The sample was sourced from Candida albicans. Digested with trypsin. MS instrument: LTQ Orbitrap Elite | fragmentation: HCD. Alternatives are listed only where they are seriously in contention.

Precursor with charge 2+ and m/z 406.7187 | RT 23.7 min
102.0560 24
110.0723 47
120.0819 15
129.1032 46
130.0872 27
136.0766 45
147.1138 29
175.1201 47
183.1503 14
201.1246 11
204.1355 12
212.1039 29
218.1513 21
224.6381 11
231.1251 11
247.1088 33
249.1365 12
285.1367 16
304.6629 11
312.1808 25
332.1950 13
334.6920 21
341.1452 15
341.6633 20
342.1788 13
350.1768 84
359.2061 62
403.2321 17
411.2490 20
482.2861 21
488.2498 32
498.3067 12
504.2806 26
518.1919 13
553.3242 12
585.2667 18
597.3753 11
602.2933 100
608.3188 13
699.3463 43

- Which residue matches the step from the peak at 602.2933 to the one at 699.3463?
  Delta = 97.0530; match: proline (P) (residue mass 97.0528).

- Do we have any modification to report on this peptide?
  Negative.

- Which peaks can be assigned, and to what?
  175.1201 y1 +R; 359.2061 y3 +PS; 488.2498 y4 +E; 602.2933 y5 +N; 699.3463 y6 +P; 350.1768 y6^2; 342.1788 y3-NH3; 585.2667 y5-NH3; 341.6633 y6-NH3^2; 183.1503 a2; 212.1039 internal PN; 341.1452 internal PNE; 102.0560 Imm-E

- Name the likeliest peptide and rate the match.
  LPNEPSR
Confidence: firm

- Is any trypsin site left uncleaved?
  No, none.

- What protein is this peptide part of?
  Eukaryotic translation initiation factor 3 subunit H (CAALFM_C307420WA, Q5ADU3), residues 283 to 289.